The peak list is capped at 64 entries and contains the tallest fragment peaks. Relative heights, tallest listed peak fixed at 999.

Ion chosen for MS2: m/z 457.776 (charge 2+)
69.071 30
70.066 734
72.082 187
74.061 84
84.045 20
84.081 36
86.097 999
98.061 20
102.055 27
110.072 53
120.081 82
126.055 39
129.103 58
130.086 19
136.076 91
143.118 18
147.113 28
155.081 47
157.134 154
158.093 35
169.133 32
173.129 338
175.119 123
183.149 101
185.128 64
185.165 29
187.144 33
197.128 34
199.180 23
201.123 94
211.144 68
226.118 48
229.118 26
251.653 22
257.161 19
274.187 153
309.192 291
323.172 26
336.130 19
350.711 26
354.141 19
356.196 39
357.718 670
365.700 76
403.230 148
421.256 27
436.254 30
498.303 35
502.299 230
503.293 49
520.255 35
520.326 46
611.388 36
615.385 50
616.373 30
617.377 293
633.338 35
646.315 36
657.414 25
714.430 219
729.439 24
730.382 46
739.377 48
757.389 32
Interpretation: SLPPVVFR
Confidence: 90%
Competing matches: SLPPVFVR (confidence 5%)
PTMs: none
Chemical formula: C44H71N11O10
Calculated monoisotopic mass: 913.5385 Da
Protein match: Flagellin modification protein FlmD (Pden_0088, A1AY61)
Organism: Paracoccus denitrificans
Neutral mass: 913.537 Da
Peaks accounted for (best match): y1 = 175.119; y3 = 421.256; y4 = 520.326; y5 = 617.377; y5^2+ = 309.192; y6 = 714.430; y6^2+ = 357.718; b2 = 201.123; y1-NH3 = 158.093; y4-NH3 = 503.293; a2 = 173.129; int. PV-CO = 169.133; int. PV = 197.128; P immonium = 70.066; V immonium = 72.082; L/I immonium = 86.097; F immonium = 120.081
Likely co-fragmented peptide: LPPGAYGTIVEVR/3 at m/z 457.93, with b2 = 211.144; y2 = 274.187; y3 = 403.230; b5 = 436.254; y4 = 502.299; y5 = 615.385; b8 = 757.389

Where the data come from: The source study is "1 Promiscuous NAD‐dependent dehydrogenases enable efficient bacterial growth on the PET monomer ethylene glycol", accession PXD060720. Biological source: Paracoccus denitrificans SD1. Experimental condition: material: cells. The peptides result from digestion with trypsin. Instrument = Orbitrap Exploris 480; fragmentation = HCD.